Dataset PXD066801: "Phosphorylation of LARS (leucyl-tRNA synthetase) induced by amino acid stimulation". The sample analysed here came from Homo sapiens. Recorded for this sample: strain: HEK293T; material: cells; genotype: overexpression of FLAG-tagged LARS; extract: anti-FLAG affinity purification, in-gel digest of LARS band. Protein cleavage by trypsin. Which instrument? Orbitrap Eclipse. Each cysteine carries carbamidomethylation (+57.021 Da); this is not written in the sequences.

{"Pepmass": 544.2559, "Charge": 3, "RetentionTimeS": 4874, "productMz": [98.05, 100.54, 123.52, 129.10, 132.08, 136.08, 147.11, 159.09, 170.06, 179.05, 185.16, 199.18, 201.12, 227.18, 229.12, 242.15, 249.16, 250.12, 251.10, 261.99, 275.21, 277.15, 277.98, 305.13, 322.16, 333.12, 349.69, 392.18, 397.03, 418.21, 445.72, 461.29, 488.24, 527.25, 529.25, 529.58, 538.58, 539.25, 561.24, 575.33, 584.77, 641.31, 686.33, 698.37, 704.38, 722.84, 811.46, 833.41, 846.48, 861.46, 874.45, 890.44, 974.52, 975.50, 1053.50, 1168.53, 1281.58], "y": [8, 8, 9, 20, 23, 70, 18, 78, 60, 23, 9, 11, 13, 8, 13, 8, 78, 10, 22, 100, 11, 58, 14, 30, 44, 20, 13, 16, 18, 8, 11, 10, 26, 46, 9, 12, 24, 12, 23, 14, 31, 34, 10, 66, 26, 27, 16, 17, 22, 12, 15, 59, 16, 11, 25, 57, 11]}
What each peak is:
147.11 y1 +K
275.21 y2 +K
461.29 y3 +W
575.33 y4 +N
704.38 y5 +E
833.41 y6 +E
890.44 y7 +G
445.72 y7^2
1053.50 y8 +Y
527.25 y8^2
1168.53 y9 +D
584.77 y9^2
641.31 y10^2 +L
722.84 y11^2 +Y
129.10 y1-H2O
322.16 a2
538.58 parent-NH3^3
201.12 internal-LD-CO
229.12 internal-LD
249.16 internal-YL-CO
277.15 internal-YL
392.18 internal-YLD
136.08 Y immonium
159.09 W immonium
Hits: {"WYLDYGEENWKK": "99%"}
Mods: none
Theoretical neutral mass: 1629.7464 Da
Bond coverage: 11 of 11
Protein match: Leucine--tRNA ligase, cytoplasmic (LARS1, Q9P2J5)
Residues: 530-541
Cleavage: one end was not made by the enzyme
Order not shown by the fragments: none